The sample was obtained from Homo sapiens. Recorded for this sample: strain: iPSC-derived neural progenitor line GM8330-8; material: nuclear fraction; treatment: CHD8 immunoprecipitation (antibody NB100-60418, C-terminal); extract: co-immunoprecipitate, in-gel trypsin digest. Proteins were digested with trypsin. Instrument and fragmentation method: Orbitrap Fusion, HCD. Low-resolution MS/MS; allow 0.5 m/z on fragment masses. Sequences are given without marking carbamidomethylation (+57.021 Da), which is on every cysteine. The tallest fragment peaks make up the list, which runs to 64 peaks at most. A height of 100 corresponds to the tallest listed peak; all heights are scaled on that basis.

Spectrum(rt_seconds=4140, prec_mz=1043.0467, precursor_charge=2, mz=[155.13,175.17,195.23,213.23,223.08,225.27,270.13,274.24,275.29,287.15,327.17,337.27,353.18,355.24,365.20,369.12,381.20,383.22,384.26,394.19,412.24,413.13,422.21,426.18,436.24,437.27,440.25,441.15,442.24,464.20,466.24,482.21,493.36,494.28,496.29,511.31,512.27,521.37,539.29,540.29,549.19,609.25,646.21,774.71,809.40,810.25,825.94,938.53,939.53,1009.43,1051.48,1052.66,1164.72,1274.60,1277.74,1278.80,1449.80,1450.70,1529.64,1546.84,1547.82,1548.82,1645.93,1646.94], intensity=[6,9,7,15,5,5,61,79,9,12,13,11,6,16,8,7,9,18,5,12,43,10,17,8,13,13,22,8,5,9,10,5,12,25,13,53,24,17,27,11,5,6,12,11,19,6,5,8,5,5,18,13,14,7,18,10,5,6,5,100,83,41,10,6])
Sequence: GPDGLVPGDLILEYGSLDVR 99%
Calculated monoisotopic mass: 2084.0790 Da | Mass error: -0.1 ppm | Explained intensity: 64% | Organism: Homo sapiens | Neutral mass: 2084.079 Da | Order not fixed by the main ion series: G1-P2, G8-D9, Y14-D18
Fragment assignments: y1 = 175.17, y2 = 274.24, y7 = 809.40, y8 = 938.53, y9 = 1051.48, y10 = 1164.72, y11 = 1277.74, y13 = 1449.80, y14 = 1546.84, y15 = 1645.93, b2 = 155.13, b3 = 270.13, b4 = 327.17, b5 = 440.25, b6 = 539.29, b5-H2O = 422.21, b6-H2O = 521.37, a5 = 412.24, a6 = 511.31, b5 M+1 = 441.15, b6 M+1 = 540.29, y7 M+1 = 810.25, y8 M+1 = 939.53, y9 M+1 = 1052.66, y11 M+1 = 1278.80, y13 M+1 = 1450.70, y14 M+1 = 1547.82, y15 M+1 = 1646.94